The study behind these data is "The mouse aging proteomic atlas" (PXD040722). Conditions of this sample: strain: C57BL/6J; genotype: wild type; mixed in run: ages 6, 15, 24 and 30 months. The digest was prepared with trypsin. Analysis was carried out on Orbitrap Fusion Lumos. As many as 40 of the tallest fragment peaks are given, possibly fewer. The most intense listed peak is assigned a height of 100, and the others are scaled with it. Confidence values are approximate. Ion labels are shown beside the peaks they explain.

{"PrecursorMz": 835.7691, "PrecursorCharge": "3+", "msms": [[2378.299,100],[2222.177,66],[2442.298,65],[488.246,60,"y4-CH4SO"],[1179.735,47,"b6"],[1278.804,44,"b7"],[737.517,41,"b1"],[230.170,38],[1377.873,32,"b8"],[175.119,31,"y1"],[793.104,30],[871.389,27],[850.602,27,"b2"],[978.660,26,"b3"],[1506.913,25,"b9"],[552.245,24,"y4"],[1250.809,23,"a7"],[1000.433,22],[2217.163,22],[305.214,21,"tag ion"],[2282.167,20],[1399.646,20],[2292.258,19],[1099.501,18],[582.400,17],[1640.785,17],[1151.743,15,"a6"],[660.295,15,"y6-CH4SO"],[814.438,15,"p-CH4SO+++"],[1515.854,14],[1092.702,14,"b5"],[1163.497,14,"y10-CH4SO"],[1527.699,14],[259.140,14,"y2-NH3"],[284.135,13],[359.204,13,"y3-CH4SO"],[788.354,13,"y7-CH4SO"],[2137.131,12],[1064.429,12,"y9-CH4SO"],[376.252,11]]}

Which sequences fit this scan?
(tmtpro)-K(tmtpro)IQGGSVVEM(ox)QGDEM(ox)TR (very strong, 99%)

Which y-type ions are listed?
y1 and y4.

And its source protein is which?
Isocitrate dehydrogenase [NADP] cytoplasmic (Idh1, O88844), residues 4 to 20.

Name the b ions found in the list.
b1, b2, b3, b5, b6, b7, b8 and b9.